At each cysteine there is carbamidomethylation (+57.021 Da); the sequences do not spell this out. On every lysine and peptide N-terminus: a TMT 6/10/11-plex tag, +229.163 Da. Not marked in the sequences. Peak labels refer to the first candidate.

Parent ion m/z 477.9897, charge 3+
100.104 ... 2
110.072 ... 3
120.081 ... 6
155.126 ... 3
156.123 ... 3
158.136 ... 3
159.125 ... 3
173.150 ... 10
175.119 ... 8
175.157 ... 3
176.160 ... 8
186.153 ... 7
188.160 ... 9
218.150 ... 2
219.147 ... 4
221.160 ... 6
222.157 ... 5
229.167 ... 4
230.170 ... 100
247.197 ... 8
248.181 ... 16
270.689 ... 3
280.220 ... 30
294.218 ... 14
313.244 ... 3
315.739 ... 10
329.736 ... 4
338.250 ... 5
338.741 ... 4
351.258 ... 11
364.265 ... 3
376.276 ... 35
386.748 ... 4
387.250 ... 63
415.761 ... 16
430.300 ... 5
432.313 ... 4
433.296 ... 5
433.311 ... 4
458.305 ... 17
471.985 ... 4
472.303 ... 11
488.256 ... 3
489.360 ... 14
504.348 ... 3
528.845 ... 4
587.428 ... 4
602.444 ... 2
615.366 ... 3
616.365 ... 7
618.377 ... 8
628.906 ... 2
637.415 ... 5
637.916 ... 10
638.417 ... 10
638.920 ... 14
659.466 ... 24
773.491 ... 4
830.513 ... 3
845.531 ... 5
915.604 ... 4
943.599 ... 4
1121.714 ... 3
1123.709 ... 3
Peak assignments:
376.28	y1
489.36	y2
602.44	y3
659.47	y4
845.53	y6
587.43	b1
294.22	b1^2
329.74	b2^2
773.49	b3
387.25	b3^2
830.51	b4
415.76	b4^2
943.60	b5
472.30	b5^2
528.85	b6^2
915.60	a5
471.99	p-18^3
230.17	whole tag
Hits:
  KADGLLK (confidence 99%)
Modified residues: only the fixed ones | Molecular formula: C57[13C]12H121N12[15N]3O16 | Calculated mass: 1430.9429 Da | Mass error: +3.0 ppm | Share of listed intensity explained: 52% | Backbone bonds with an ion: 6 of 6 | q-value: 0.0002 | Protein match: Light harvesting protein (Lhcf17, R1FP66) | Organism: Emiliania huxleyi | Order not shown by the fragments: none

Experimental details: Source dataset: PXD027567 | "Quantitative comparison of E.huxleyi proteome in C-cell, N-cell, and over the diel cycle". The origin of the sample is Emiliania huxleyi. Quantitative TMT proteomics of whole-cell Emiliania huxleyi proteome over a 24 hour light/dark cycle, and comparing calcifying C-cells with non-calcifying N-cells. The design samples time points across the diel cycle. The peptides result from digestion with trypsin. The spectra come from Q Exactive HF, and fragmentation was by HCD.